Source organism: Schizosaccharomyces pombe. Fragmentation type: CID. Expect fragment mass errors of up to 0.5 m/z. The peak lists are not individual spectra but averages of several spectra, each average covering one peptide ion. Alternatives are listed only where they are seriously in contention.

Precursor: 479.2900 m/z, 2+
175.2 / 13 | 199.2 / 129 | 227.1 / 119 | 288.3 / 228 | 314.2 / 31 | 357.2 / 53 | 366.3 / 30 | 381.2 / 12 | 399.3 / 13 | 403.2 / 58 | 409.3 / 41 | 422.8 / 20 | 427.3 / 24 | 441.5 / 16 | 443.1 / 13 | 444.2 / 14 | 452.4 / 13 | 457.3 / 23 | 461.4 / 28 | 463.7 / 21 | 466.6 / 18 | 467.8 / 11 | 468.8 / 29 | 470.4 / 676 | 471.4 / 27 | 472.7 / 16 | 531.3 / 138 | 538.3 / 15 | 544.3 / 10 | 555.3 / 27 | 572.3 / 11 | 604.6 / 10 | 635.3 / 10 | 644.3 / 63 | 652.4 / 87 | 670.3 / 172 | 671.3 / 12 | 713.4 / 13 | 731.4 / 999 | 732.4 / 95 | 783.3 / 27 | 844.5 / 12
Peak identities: 288.3 is y2 +IR | 403.2 is y3 +D | 531.3 is y4 +Q | 644.3 is y5 +L | 731.4 is y6 +S | 366.3 is y6++ | 227.1 is b2 +LL | 314.2 is b3 +S | 427.3 is b4 +L | 555.3 is b5 +Q | 670.3 is b6 +D | 783.3 is b7 +I | 357.2 is y6-H2O++ | 409.3 is b4-H2O | 652.4 is b6-H2O | 199.2 is a2 | 470.4 is p-H2O++ | 671.3 is b6 isotope | 732.4 is y6 isotope
Peptide call: LLSLQDIR (99%)
Chemical formula: C42H76N12O13
Matched intensity: 89%
Bonds covered: 6 of 7
Protein match: Protein urg3 (urg3, Q9US42)
Species: Schizosaccharomyces pombe